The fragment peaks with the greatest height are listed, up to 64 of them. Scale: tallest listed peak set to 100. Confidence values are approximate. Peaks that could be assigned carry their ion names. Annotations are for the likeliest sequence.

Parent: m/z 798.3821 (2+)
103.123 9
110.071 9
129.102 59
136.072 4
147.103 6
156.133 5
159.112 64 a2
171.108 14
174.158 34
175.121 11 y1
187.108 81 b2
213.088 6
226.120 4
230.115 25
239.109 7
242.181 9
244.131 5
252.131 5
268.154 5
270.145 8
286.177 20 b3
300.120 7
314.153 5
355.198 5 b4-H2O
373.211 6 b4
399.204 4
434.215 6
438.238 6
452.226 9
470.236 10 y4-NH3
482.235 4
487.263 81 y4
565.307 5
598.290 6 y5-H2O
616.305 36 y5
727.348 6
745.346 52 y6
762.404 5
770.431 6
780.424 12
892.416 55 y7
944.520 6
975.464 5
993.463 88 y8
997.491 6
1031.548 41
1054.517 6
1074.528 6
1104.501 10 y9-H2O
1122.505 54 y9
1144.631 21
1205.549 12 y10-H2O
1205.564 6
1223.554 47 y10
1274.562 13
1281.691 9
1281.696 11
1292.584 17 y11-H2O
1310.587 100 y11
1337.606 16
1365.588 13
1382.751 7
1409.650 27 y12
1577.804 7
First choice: SVVSTETFEEPSQR - confident
Chemical formula: C67H106N18O27
Share of listed intensity explained: 63%
Bond coverage: 10 of 13
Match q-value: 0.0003
Measured neutral mass: 1594.750 Da

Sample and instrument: Protein cleavage by trypsin.